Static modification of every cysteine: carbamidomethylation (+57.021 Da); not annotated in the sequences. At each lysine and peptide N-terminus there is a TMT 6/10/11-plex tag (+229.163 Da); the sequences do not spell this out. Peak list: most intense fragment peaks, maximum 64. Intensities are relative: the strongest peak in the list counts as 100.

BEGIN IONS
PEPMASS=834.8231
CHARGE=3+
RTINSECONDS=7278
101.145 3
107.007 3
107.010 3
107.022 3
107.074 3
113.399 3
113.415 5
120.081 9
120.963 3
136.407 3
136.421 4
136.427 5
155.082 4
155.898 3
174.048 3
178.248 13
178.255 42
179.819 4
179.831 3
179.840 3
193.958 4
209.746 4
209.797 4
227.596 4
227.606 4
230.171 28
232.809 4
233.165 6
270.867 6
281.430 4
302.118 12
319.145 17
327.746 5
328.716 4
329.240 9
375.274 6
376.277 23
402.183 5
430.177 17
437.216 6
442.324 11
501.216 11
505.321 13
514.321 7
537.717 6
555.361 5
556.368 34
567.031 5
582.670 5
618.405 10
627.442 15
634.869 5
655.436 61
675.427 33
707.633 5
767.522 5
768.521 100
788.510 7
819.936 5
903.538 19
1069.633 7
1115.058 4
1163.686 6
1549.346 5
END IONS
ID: VINVLPGM[+15.9949]QAAFIDIGLEK
Posterior probability: 0.99
Other candidates: n/a
PTMs: oxidation on M8
Monoisotopic mass: 2501.4333 Da
Bonds covered: 13 of 18
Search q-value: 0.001
Protein match: Ribonuclease, Rne/Rng family (Dhaf_4339, B8FUS4)
Position in protein: 45-63
Order not fixed by the main ion series: P6-M8, Q9-A11, F12-I13
Peak assignments: 376.277 -> y1 | 505.321 -> y2 | 618.405 -> y3 | 675.427 -> y4 | 788.510 -> y5 | 903.538 -> y6 | 1163.686 -> y8 | 329.240 -> b1 | 442.324 -> b2 | 556.368 -> b3 | 655.436 -> b4 | 768.521 -> b5 | 1069.633 -> b8 | 627.442 -> a4 | 155.082 -> internal-PG | 302.118 -> internal-PGM[+15.9949] | 430.177 -> internal-PGM[+15.9949]Q | 501.216 -> internal-PGM[+15.9949]QA | 120.081 -> immonium F | 230.171 -> intact tag

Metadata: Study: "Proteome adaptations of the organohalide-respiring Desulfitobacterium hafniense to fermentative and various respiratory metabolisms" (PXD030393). The sample was obtained from Desulfitobacterium hafniense DCB-2. Experimental condition: strain: DCB-2; material: cells; extract: OFF-Gel peptide fraction; fraction: 02. The protein sample was treated with trypsin for digestion. Acquired on Orbitrap Fusion Lumos with HCD.